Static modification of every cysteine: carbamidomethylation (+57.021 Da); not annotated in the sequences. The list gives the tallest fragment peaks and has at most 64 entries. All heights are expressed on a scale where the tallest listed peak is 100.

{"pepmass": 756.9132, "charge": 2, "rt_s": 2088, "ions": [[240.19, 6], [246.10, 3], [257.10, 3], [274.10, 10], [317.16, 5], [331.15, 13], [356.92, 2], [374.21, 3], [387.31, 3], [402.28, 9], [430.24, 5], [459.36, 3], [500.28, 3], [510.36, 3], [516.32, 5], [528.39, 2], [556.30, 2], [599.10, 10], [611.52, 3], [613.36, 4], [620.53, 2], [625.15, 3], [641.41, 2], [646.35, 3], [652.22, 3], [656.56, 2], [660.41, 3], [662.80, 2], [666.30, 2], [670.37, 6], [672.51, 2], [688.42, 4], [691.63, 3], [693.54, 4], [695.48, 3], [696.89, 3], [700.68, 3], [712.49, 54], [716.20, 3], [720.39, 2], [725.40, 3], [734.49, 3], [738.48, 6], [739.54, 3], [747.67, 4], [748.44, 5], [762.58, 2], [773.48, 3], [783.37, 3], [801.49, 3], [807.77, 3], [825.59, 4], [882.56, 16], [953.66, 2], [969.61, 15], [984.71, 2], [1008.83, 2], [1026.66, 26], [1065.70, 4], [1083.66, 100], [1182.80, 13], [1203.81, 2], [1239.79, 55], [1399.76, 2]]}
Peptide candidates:
* LCGVGGSGIPVEVLR [99%]
Formula: C65H113N19O20S; Intensity explained: 74%; Precursor neutral mass: 1511.812 Da; Order taken from the database: P10-E12, V13-R15
Peak annotations: a2 = 246.10; b2 = 274.10; b3 = 331.15; y3 = 387.31; a4 = 402.28; b4 = 430.24; a5 = 459.36; b7-H2O = 613.36; y13++ = 620.53; b8-H2O = 670.37; b8 = 688.42; y6-NH3 = 695.48; y6 = 712.49; a9 = 773.48; b9-H2O = 783.37; b9 = 801.49; y7 = 825.59; y8 = 882.56; y9 = 969.61; y10 = 1026.66; y11-H2O = 1065.70; y11 = 1083.66; y12 = 1182.80; y13 = 1239.79; y14 = 1399.76

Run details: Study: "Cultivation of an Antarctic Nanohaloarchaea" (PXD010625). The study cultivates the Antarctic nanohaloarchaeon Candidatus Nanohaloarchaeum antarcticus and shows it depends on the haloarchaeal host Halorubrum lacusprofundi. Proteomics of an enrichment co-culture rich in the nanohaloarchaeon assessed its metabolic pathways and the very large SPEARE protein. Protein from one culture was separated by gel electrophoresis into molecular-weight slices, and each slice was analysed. Experimental condition: run type: fraction series; organism: Candidatus Nanohaloarchaeum antarcticus with Halorubrum lacusprofundi (enrichment co-culture); material: cells (whole cell protein extract); extract: SDS-PAGE gel slice, in-gel trypsin digest; fraction: gel slice 95-175 kDa. Protein digestion was performed with trypsin. Mass spectrometer: Orbitrap Fusion Lumos. Low-resolution MS/MS; allow 0.5 m/z on fragment masses.